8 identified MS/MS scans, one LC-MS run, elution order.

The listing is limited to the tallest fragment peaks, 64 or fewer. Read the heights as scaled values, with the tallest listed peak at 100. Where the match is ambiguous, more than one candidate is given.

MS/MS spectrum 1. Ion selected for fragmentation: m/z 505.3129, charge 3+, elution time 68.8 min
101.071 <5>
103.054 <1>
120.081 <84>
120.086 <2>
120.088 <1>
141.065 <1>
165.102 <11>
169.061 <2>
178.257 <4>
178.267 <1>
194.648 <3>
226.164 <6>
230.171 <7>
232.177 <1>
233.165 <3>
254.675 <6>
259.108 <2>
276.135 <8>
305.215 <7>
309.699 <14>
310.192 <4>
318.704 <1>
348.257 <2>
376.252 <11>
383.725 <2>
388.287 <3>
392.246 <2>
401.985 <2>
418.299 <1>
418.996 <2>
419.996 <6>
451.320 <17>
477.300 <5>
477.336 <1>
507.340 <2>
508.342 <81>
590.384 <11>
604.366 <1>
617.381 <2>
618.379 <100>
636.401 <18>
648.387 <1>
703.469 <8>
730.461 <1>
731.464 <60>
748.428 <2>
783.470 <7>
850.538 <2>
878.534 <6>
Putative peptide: [+304.2071]-AELLFQGK[+304.2071] - almost certain, 99%
Molecular formula: C58[13C]14H118N12[15N]4O18
Annotated peaks:
101.071 <5> immonium Q
103.054 <1> unassigned
120.081 <84> immonium F
120.086 <2> unassigned
120.088 <1> unassigned
141.065 <1> unassigned
165.102 <11> unassigned
169.061 <2> unassigned
178.257 <4> unassigned
178.267 <1> unassigned
194.648 <3> unassigned
226.164 <6> y1^2
230.171 <7> unassigned
232.177 <1> unassigned
233.165 <3> unassigned
254.675 <6> y2^2
259.108 <2> unassigned
276.135 <8> int(FQ)
305.215 <7> tag ion
309.699 <14> unassigned
310.192 <4> y3-17^2
318.704 <1> y3^2
348.257 <2> a1
376.252 <11> b1
383.725 <2> y4-17^2
388.287 <3> unassigned
392.246 <2> unassigned
401.985 <2> unassigned
418.299 <1> unassigned
418.996 <2> unassigned
419.996 <6> unassigned
451.320 <17> y1
477.300 <5> a2
477.336 <1> unassigned
507.340 <2> unassigned
508.342 <81> y2
590.384 <11> a3
604.366 <1> unassigned
617.381 <2> unassigned
618.379 <100> b3
636.401 <18> y3
648.387 <1> unassigned
703.469 <8> a4
730.461 <1> unassigned
731.464 <60> b4
748.428 <2> unassigned
783.470 <7> y4
850.538 <2> a5
878.534 <6> b5

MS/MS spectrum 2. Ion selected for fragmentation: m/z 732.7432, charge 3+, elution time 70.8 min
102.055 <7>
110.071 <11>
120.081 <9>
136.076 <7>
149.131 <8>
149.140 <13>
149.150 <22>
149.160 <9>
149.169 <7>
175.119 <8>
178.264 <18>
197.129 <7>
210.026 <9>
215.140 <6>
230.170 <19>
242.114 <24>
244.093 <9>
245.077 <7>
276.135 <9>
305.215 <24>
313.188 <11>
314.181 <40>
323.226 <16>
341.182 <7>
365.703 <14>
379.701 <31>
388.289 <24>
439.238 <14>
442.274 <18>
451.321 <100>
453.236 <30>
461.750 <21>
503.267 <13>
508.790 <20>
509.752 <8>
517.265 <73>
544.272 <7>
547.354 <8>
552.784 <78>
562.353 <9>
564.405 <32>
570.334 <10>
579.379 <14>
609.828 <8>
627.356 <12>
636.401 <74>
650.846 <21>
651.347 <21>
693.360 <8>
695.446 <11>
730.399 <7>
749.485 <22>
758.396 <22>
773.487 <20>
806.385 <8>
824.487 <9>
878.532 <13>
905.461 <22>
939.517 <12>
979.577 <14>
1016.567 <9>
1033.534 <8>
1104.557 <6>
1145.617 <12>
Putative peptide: [+304.2071]-HQGMFQALTEIGQK[+304.2071] - almost certain, 99%
Molecular formula: C85[13C]14H160N22[15N]4O27S
Annotated peaks:
102.055 <7> immonium E
110.071 <11> immonium H
120.081 <9> immonium F
136.076 <7> unassigned
149.131 <8> unassigned
149.140 <13> unassigned
149.150 <22> unassigned
149.160 <9> unassigned
149.169 <7> unassigned
175.119 <8> unassigned
178.264 <18> unassigned
197.129 <7> int(LT-18)
210.026 <9> unassigned
215.140 <6> int(LT)
230.170 <19> unassigned
242.114 <24> unassigned
244.093 <9> unassigned
245.077 <7> unassigned
276.135 <9> int(FQ)
305.215 <24> tag ion
313.188 <11> int(QAL)
314.181 <40> b3^2
323.226 <16> unassigned
341.182 <7> unassigned
365.703 <14> unassigned
379.701 <31> b4^2
388.289 <24> unassigned
439.238 <14> unassigned
442.274 <18> b1
451.321 <100> y1
453.236 <30> b5^2
461.750 <21> unassigned
503.267 <13> unassigned
508.790 <20> unassigned
509.752 <8> unassigned
517.265 <73> b6^2
544.272 <7> b7-17^2
547.354 <8> unassigned
552.784 <78> b7^2
562.353 <9> y2-17
564.405 <32> unassigned
570.334 <10> b2
579.379 <14> y2
609.828 <8> unassigned
627.356 <12> b3
636.401 <74> y3
650.846 <21> b9-18^2
651.347 <21> b9-18^2 13C
693.360 <8> unassigned
695.446 <11> unassigned
730.399 <7> a4
749.485 <22> y4
758.396 <22> b4
773.487 <20> unassigned
806.385 <8> unassigned
824.487 <9> unassigned
878.532 <13> y5
905.461 <22> b5
939.517 <12> unassigned
979.577 <14> y6
1016.567 <9> unassigned
1033.534 <8> unassigned
1104.557 <6> b7
1145.617 <12> unassigned

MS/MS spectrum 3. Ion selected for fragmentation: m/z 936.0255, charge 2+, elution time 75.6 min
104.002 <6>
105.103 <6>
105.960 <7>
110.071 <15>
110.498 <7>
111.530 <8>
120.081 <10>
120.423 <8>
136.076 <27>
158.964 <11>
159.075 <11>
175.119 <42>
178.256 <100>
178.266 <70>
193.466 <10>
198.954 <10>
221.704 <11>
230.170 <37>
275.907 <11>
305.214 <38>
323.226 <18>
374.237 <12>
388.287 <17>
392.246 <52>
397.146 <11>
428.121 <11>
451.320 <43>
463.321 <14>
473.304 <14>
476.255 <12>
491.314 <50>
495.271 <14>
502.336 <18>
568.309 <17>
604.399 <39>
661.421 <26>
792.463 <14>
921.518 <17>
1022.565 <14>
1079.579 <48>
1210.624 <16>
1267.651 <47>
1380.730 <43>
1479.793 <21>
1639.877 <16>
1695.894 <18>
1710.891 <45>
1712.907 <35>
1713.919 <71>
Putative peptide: [+304.2071]-SVIGMGTGAGAYILTR - almost certain, 99%
Molecular formula: C76[13C]7H140N20[15N]2O24S
Annotated peaks:
104.002 <6> unassigned
105.103 <6> unassigned
105.960 <7> unassigned
110.071 <15> unassigned
110.498 <7> unassigned
111.530 <8> unassigned
120.081 <10> unassigned
120.423 <8> unassigned
136.076 <27> immonium Y
158.964 <11> unassigned
159.075 <11> int(GT)
175.119 <42> y1
178.256 <100> unassigned
178.266 <70> unassigned
193.466 <10> unassigned
198.954 <10> unassigned
221.704 <11> unassigned
230.170 <37> unassigned
275.907 <11> unassigned
305.214 <38> tag ion
323.226 <18> unassigned
374.237 <12> unassigned
388.287 <17> unassigned
392.246 <52> b1
397.146 <11> unassigned
428.121 <11> unassigned
451.320 <43> unassigned
463.321 <14> a2
473.304 <14> b2-18
476.255 <12> unassigned
491.314 <50> b2
495.271 <14> unassigned
502.336 <18> y4
568.309 <17> unassigned
604.399 <39> b3
661.421 <26> b4
792.463 <14> b5
921.518 <17> y9
1022.565 <14> y10
1079.579 <48> y11
1210.624 <16> y12
1267.651 <47> y13
1380.730 <43> y14
1479.793 <21> y15
1639.877 <16> unassigned
1695.894 <18> unassigned
1710.891 <45> unassigned
1712.907 <35> unassigned
1713.919 <71> unassigned

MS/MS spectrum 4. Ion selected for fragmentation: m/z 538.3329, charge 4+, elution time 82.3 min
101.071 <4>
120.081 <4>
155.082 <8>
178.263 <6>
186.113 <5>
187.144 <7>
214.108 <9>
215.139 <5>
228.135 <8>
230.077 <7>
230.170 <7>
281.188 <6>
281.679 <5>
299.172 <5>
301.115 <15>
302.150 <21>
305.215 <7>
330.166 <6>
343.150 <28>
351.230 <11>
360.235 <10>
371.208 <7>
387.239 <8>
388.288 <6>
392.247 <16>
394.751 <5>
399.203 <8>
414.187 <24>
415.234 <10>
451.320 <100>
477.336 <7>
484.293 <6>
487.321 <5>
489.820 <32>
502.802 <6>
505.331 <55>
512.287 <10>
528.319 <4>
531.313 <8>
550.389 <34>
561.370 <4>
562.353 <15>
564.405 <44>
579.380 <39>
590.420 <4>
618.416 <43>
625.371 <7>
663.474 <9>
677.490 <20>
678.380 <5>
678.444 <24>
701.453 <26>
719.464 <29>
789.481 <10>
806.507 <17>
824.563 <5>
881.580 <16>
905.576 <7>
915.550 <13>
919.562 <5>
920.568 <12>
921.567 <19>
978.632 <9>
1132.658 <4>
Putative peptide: [+304.2071]-SIITLDGGALVQVQK[+304.2071] - almost certain, 99%
Molecular formula: C84[13C]14H170N20[15N]4O28
Annotated peaks:
101.071 <4> immonium Q
120.081 <4> unassigned
155.082 <8> unassigned
178.263 <6> unassigned
186.113 <5> unassigned
187.144 <7> int(IT-28)
214.108 <9> unassigned
215.139 <5> int(IT)
228.135 <8> int(VQ)
230.077 <7> int(DGG)
230.170 <7> unassigned
281.188 <6> unassigned
281.679 <5> y2-17^2
299.172 <5> int(GGAL)
301.115 <15> int(DGGA)
302.150 <21> unassigned
305.215 <7> tag ion
330.166 <6> int(TLD)
343.150 <28> unassigned
351.230 <11> unassigned
360.235 <10> unassigned
371.208 <7> unassigned
387.239 <8> unassigned
388.288 <6> unassigned
392.247 <16> b1
394.751 <5> unassigned
399.203 <8> unassigned
414.187 <24> unassigned
415.234 <10> unassigned
451.320 <100> y1
477.336 <7> a2
484.293 <6> unassigned
487.321 <5> b2-18
489.820 <32> unassigned
502.802 <6> unassigned
505.331 <55> b2
512.287 <10> unassigned
528.319 <4> unassigned
531.313 <8> unassigned
550.389 <34> unassigned
561.370 <4> y2-18
562.353 <15> y2-17
564.405 <44> unassigned
579.380 <39> y2
590.420 <4> a3
618.416 <43> b3
625.371 <7> unassigned
663.474 <9> unassigned
677.490 <20> unassigned
678.380 <5> unassigned
678.444 <24> y3
701.453 <26> b4-18
719.464 <29> b4
789.481 <10> y4-17
806.507 <17> y4
824.563 <5> unassigned
881.580 <16> unassigned
905.576 <7> y5
915.550 <13> unassigned
919.562 <5> unassigned
920.568 <12> unassigned
921.567 <19> unassigned
978.632 <9> unassigned
1132.658 <4> b9

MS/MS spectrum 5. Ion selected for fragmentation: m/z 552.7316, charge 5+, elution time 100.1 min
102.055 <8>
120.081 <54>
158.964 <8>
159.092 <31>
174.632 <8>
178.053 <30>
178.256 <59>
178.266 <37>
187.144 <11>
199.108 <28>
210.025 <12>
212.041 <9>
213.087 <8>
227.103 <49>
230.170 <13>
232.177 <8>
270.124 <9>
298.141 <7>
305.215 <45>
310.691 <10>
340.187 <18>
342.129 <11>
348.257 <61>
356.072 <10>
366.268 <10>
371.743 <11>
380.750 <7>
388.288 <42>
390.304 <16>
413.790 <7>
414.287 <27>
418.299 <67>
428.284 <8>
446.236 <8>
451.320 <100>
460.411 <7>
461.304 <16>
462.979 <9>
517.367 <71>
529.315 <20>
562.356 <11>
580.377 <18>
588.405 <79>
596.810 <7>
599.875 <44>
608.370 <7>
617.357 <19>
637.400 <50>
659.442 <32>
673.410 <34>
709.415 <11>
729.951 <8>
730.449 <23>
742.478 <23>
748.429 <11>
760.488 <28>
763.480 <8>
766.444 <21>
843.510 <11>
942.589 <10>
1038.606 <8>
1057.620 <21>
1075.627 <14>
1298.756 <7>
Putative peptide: [+304.2071]-IVAATLSDPELFK[+304.2071]EWK[+304.2071] - almost certain, 99%
Molecular formula: C111[13C]21H210N22[15N]6O34
Annotated peaks:
102.055 <8> immonium E
120.081 <54> immonium F
158.964 <8> unassigned
159.092 <31> immonium W
174.632 <8> unassigned
178.053 <30> unassigned
178.256 <59> unassigned
178.266 <37> unassigned
187.144 <11> unassigned
199.108 <28> int(PE-28)
210.025 <12> unassigned
212.041 <9> unassigned
213.087 <8> int(DP)
227.103 <49> int(PE)
230.170 <13> unassigned
232.177 <8> unassigned
270.124 <9> unassigned
298.141 <7> unassigned
305.215 <45> tag ion
310.691 <10> y2-17^2
340.187 <18> int(PEL)
342.129 <11> int(DPE)
348.257 <61> unassigned
356.072 <10> unassigned
366.268 <10> unassigned
371.743 <11> unassigned
380.750 <7> unassigned
388.288 <42> unassigned
390.304 <16> a1
413.790 <7> unassigned
414.287 <27> unassigned
418.299 <67> b1
428.284 <8> unassigned
446.236 <8> unassigned
451.320 <100> y1
460.411 <7> unassigned
461.304 <16> unassigned
462.979 <9> unassigned
517.367 <71> b2
529.315 <20> unassigned
562.356 <11> int(K[+304.2071]E)
580.377 <18> int(FK[+304.2071])
588.405 <79> b3
596.810 <7> unassigned
599.875 <44> y4^2
608.370 <7> unassigned
617.357 <19> unassigned
637.400 <50> y2
659.442 <32> b4
673.410 <34> y5^2
709.415 <11> unassigned
729.951 <8> y6^2
730.449 <23> unassigned
742.478 <23> b5-18
748.429 <11> y14^3
760.488 <28> b5
763.480 <8> unassigned
766.444 <21> y3
843.510 <11> unassigned
942.589 <10> b7-18
1038.606 <8> unassigned
1057.620 <21> b8-18
1075.627 <14> b8
1298.756 <7> unassigned

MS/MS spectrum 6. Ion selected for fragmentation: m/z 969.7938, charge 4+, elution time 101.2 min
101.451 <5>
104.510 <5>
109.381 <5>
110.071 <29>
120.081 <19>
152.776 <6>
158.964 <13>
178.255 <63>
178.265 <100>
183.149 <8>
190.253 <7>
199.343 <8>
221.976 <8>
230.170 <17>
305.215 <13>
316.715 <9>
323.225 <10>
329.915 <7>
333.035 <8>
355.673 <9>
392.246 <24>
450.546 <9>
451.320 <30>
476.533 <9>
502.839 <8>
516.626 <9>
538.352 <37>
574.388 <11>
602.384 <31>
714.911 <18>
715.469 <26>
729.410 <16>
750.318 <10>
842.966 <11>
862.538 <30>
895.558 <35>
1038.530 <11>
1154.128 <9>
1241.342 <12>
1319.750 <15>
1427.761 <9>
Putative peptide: [+304.2071]-SPIIFIGTGEHIDDFEPFK[+304.2071]TQPFISK[+304.2071] - highly likely, 90%
Molecular formula: C164[13C]21H282N34[15N]6O49
Annotated peaks:
101.451 <5> unassigned
104.510 <5> unassigned
109.381 <5> unassigned
110.071 <29> immonium H
120.081 <19> immonium F
152.776 <6> unassigned
158.964 <13> unassigned
178.255 <63> unassigned
178.265 <100> unassigned
183.149 <8> unassigned
190.253 <7> unassigned
199.343 <8> unassigned
221.976 <8> unassigned
230.170 <17> unassigned
305.215 <13> tag ion
316.715 <9> unassigned
323.225 <10> unassigned
329.915 <7> unassigned
333.035 <8> unassigned
355.673 <9> unassigned
392.246 <24> b1
450.546 <9> unassigned
451.320 <30> y1
476.533 <9> unassigned
502.839 <8> unassigned
516.626 <9> unassigned
538.352 <37> y2
574.388 <11> a3
602.384 <31> b3
714.911 <18> unassigned
715.469 <26> b4
729.410 <16> unassigned
750.318 <10> unassigned
842.966 <11> b13^2
862.538 <30> b5
895.558 <35> y5
1038.530 <11> b16^2
1154.128 <9> y14^2
1241.342 <12> unassigned
1319.750 <15> b10
1427.761 <9> unassigned

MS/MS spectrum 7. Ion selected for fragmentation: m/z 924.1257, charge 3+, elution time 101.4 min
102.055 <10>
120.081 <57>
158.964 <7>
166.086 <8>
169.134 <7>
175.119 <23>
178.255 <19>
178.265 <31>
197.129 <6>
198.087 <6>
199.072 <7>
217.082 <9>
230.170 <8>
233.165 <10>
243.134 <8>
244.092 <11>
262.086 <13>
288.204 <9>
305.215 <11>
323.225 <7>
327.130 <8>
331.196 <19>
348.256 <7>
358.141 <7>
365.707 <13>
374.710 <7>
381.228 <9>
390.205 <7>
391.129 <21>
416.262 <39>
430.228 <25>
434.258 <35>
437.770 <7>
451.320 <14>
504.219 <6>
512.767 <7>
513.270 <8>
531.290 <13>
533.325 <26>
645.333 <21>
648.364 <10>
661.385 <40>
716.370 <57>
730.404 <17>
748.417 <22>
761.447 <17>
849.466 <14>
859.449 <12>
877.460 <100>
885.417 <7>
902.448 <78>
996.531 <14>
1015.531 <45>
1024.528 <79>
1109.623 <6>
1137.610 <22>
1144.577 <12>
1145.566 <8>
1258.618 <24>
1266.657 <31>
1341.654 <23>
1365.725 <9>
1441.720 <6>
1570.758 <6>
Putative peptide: [+304.2071]-EVQSEFIEVM[+15.9949]NEIWANDQIR - almost certain, 99%
Molecular formula: C115[13C]7H189N29[15N]2O40S
Annotated peaks:
102.055 <10> immonium E
120.081 <57> immonium F
158.964 <7> unassigned
166.086 <8> unassigned
169.134 <7> unassigned
175.119 <23> y1
178.255 <19> unassigned
178.265 <31> unassigned
197.129 <6> unassigned
198.087 <6> unassigned
199.072 <7> int(SE-18)
217.082 <9> int(SE)
230.170 <8> unassigned
233.165 <10> unassigned
243.134 <8> int(IE)
244.092 <11> int(NE)
262.086 <13> int(M[+15.9949]N)
288.204 <9> y2
305.215 <11> tag ion
323.225 <7> unassigned
327.130 <8> unassigned
331.196 <19> unassigned
348.256 <7> unassigned
358.141 <7> unassigned
365.707 <13> unassigned
374.710 <7> unassigned
381.228 <9> unassigned
390.205 <7> int(EFI)
391.129 <21> int(M[+15.9949]NE)
416.262 <39> y3
430.228 <25> unassigned
434.258 <35> b1
437.770 <7> unassigned
451.320 <14> unassigned
504.219 <6> unassigned
512.767 <7> unassigned
513.270 <8> unassigned
531.290 <13> y4
533.325 <26> b2
645.333 <21> y5
648.364 <10> unassigned
661.385 <40> b3
716.370 <57> y6
730.404 <17> b4-18
748.417 <22> b4
761.447 <17> unassigned
849.466 <14> a5
859.449 <12> b5-18
877.460 <100> b5
885.417 <7> y7-17
902.448 <78> y7
996.531 <14> a6
1015.531 <45> y8
1024.528 <79> b6
1109.623 <6> a7
1137.610 <22> b7
1144.577 <12> y9
1145.566 <8> unassigned
1258.618 <24> y10
1266.657 <31> b8
1341.654 <23> y11-64
1365.725 <9> b9
1441.720 <6> unassigned
1570.758 <6> unassigned

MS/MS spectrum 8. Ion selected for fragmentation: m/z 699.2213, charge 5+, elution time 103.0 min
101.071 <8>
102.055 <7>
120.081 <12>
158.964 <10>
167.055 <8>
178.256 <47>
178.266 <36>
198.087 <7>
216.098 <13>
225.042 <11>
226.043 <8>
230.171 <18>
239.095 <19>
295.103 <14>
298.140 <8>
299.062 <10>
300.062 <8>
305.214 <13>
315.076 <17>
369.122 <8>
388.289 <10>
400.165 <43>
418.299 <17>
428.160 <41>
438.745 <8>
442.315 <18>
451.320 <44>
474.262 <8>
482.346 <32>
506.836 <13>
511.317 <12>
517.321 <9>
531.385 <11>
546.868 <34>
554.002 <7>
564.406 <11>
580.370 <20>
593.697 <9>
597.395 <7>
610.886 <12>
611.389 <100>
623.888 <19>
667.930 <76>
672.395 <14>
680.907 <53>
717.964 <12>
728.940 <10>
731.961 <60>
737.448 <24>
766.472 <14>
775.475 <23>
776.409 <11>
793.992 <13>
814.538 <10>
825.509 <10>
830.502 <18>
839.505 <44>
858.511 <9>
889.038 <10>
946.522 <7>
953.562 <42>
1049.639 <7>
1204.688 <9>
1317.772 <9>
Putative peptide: [+304.2071]-LIK[+304.2071]EELQSQVELLNSFEK[+304.2071]K[+304.2071] - almost certain, 99%
Molecular formula: C134[13C]28H271N29[15N]8O45
Annotated peaks:
101.071 <8> immonium Q
102.055 <7> immonium E
120.081 <12> immonium F
158.964 <10> unassigned
167.055 <8> unassigned
178.256 <47> unassigned
178.266 <36> unassigned
198.087 <7> int(QS-18)
216.098 <13> int(QS)
225.042 <11> unassigned
226.043 <8> unassigned
230.171 <18> unassigned
239.095 <19> unassigned
295.103 <14> unassigned
298.140 <8> unassigned
299.062 <10> unassigned
300.062 <8> unassigned
305.214 <13> tag ion
315.076 <17> unassigned
369.122 <8> unassigned
388.289 <10> unassigned
400.165 <43> unassigned
418.299 <17> b1
428.160 <41> unassigned
438.745 <8> unassigned
442.315 <18> y2^2
451.320 <44> y1
474.262 <8> unassigned
482.346 <32> b3^2
506.836 <13> y3^2
511.317 <12> unassigned
517.321 <9> unassigned
531.385 <11> b2
546.868 <34> b4^2
554.002 <7> unassigned
564.406 <11> unassigned
580.370 <20> y4^2
593.697 <9> unassigned
597.395 <7> unassigned
610.886 <12> unassigned
611.389 <100> b5^2
623.888 <19> y5^2
667.930 <76> b6^2
672.395 <14> y6-17^2
680.907 <53> y6^2
717.964 <12> unassigned
728.940 <10> y7-17^2
731.961 <60> b7^2
737.448 <24> y7^2
766.472 <14> b8-18^2
775.475 <23> b8^2
776.409 <11> unassigned
793.992 <13> y8^2
814.538 <10> unassigned
825.509 <10> unassigned
830.502 <18> b9-18^2
839.505 <44> b9^2
858.511 <9> y9^2
889.038 <10> b10^2
946.522 <7> unassigned
953.562 <42> b11^2
1049.639 <7> unassigned
1204.688 <9> unassigned
1317.772 <9> unassigned

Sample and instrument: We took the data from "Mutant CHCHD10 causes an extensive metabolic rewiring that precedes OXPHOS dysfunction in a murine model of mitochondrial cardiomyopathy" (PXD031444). This sample is of Mus musculus origin. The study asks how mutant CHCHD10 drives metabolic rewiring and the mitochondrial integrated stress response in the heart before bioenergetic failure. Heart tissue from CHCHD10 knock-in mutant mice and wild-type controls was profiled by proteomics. Recorded for this sample: material: heart. Proteolytic enzyme: trypsin. These are HCD spectra acquired on Orbitrap Fusion Lumos.